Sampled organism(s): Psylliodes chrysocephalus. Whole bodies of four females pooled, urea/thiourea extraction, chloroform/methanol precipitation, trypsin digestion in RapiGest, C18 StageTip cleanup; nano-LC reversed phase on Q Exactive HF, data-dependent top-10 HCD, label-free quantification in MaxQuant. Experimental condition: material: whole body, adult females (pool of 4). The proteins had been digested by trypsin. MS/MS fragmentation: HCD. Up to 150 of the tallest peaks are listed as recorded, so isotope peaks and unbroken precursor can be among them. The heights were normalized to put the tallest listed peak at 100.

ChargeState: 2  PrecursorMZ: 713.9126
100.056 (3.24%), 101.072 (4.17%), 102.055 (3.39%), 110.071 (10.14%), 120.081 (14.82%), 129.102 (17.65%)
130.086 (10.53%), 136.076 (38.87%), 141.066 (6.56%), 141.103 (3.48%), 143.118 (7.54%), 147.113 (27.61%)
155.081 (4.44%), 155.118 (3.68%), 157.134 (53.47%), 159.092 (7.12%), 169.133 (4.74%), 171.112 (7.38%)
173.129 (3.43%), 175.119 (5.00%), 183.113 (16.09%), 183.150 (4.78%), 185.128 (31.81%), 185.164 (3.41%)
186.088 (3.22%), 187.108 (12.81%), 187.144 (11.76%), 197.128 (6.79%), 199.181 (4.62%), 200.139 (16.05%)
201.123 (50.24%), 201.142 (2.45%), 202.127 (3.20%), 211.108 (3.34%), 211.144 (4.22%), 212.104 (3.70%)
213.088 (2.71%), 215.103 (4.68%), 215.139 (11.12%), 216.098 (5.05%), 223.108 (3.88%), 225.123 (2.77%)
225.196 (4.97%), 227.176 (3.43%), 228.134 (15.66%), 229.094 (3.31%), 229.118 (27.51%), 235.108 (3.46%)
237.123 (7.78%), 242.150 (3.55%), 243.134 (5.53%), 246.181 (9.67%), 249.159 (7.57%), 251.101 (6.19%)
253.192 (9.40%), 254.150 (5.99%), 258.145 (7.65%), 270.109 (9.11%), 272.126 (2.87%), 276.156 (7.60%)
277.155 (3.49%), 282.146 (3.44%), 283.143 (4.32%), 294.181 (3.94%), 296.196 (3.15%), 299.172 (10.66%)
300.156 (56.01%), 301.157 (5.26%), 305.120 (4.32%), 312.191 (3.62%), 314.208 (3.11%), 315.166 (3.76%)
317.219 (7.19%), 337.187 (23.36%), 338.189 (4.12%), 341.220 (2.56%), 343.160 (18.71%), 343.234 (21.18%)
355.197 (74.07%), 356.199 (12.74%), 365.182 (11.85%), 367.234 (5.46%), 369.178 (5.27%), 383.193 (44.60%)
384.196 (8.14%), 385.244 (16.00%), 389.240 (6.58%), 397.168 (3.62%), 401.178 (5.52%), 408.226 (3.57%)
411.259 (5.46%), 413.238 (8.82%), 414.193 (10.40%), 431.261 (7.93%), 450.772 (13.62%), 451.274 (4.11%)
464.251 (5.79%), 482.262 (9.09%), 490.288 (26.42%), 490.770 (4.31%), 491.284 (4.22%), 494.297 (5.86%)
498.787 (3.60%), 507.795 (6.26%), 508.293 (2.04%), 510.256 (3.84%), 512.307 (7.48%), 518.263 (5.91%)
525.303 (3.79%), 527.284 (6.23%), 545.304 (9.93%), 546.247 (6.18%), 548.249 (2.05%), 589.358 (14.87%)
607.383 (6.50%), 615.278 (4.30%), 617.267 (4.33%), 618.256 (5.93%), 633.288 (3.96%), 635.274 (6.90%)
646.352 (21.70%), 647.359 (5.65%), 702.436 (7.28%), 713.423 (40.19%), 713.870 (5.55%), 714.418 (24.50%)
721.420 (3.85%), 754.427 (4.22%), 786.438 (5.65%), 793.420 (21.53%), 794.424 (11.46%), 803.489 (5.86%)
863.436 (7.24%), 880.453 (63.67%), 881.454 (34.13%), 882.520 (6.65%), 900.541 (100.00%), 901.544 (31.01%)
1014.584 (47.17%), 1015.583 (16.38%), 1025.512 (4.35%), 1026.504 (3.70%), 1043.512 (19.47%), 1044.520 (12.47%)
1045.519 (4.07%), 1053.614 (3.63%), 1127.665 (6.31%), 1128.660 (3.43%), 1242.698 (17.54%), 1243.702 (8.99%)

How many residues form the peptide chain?
13 amino acid residues.

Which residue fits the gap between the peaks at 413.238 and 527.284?
The separation is 114.046, consistent with asparagine (N) at residue mass 114.043.

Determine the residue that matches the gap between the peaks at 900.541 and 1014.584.
Measured gap 114.043 versus residue mass 114.043: a match to asparagine (N).

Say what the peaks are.
* 147.113 = y1
* 276.156 = y2
* 389.240 = y3
* 490.288 = y4
* 589.358 = y5
* 702.436 = y6
* 803.489 = y7
* 900.541 = y8
* 450.772 = y8++
* 1014.584 = y9
* 507.795 = y9++
* 1127.665 = y10
* 1242.698 = y11
* 185.128 = b2
* 300.156 = b3
* 413.238 = b4
* 527.284 = b5
* 129.102 = y1-H2O
* 130.086 = y1-NH3
* 258.145 = y2-H2O
* 498.787 = y9-H2O++
* 282.146 = b3-H2O
* 510.256 = b5-NH3
* 157.134 = a2
* 385.244 = a4
* 294.181 = internal PTL-H2O
* 296.196 = internal TLV-H2O
* 312.191 = internal PTL
* 314.208 = internal TLV
* 343.160 = internal N(+0.98)LN
* 411.259 = internal PTLV
* 512.307 = internal PTLVT
* 102.055 = immonium E
* 301.157 = b3 isotope
* 451.274 = y8++ isotope
* 508.293 = y9++ isotope
* 901.544 = y8 isotope
* 1015.583 = y9 isotope
* 1128.660 = y10 isotope
* 1243.702 = y11 isotope

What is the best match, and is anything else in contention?
ALN(+0.98)LNPTLVTIEK
Match probability: 99%
Other candidates: n/a

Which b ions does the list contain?
b2, b3, b4 and b5.

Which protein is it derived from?
Myosin light chain alkali (PSYICH_LOCUS12988, A0A9P0GK47), residues 38 to 50.

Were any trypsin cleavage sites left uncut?
Zero missed sites.

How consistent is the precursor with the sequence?
The m/z should be 713.9112 in theory, so the error is +1.9 ppm.